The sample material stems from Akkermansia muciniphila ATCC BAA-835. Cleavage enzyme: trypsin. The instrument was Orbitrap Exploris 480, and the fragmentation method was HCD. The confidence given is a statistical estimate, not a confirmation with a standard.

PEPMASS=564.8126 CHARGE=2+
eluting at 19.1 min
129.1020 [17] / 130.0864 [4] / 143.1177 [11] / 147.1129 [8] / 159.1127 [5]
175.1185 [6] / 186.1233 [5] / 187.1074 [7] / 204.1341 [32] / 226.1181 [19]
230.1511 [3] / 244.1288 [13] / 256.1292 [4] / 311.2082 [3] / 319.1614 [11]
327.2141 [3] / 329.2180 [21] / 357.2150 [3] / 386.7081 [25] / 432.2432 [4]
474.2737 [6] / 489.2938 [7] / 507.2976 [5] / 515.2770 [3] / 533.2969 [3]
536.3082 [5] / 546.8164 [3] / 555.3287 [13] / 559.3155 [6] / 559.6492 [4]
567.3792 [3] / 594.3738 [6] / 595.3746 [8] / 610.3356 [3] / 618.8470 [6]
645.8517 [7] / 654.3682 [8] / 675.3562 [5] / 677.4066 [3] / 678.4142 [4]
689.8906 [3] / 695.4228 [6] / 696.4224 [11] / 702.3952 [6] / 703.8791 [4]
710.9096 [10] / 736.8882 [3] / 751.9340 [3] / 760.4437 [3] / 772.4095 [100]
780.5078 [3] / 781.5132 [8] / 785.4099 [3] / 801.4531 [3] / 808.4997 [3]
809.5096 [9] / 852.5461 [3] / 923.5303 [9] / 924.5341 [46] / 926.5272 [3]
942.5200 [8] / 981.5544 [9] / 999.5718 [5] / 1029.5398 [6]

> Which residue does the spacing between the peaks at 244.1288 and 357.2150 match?
The residue mass of leucine or isoleucine (L/I) is 113.0841, which matches the gap of 113.0862.

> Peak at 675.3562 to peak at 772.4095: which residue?
Observed 97.0533, residue mass 97.0528, matched to proline (P).

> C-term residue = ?
It is arginine (R).

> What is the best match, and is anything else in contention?
VSGIPADWKR
Certainty: confident, 99%

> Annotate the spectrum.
{"y6": 772.4095, "y6^2+": 386.7081, "a4": 329.2180, "b3-18": 226.1181, "b3": 244.1288, "y8": 942.5200, "y3": 489.2938, "b2": 187.1074, "y9": 1029.5398, "y1": 175.1185, "y5": 675.3562, "a2": 159.1127, "b4": 357.2150, "y9^2+": 515.2770}
Further peaks fit a co-eluting peptide: GIRGPITLDGK (2+), giving y1 147.1129, y2 204.1341, y3 319.1614, b3 327.2141, y4 432.2432, b6 594.3738, b7 695.4228, b8 808.4997, b9 923.5303